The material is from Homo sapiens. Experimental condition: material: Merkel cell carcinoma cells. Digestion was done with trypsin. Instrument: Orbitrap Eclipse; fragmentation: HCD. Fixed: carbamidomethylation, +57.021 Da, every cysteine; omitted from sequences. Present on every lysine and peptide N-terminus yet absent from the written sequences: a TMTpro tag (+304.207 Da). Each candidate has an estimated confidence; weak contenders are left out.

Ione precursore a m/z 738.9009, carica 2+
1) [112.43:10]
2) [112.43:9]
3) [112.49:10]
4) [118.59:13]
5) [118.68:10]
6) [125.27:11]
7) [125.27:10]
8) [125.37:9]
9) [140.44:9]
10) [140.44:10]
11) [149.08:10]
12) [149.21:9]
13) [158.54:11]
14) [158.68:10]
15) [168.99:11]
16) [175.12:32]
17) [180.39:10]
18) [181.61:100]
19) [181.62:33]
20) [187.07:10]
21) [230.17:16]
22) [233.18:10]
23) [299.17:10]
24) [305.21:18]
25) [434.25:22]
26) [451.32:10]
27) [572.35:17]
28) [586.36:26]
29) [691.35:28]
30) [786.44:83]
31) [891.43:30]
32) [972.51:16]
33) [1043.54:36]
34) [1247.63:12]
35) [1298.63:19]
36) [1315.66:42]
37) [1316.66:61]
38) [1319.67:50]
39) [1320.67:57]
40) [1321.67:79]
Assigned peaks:
175.12  y_1 +R
586.36  y_5
786.44  y_7 +AE
972.51  y_9 +AD
1043.54  y_10 +A
434.25  b_1 +E
691.35  b_4 +AAD
891.43  b_6 +AE
299.17  internal LGQ
305.21  cleaved tag
Leading candidate: EAADAELGQLR, 0.99
PTMs: only the fixed ones
Chemical formula: C56[13C]7H106N16[15N]2O22
Precursor error: -2.2 ppm
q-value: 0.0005
Taxon: Homo sapiens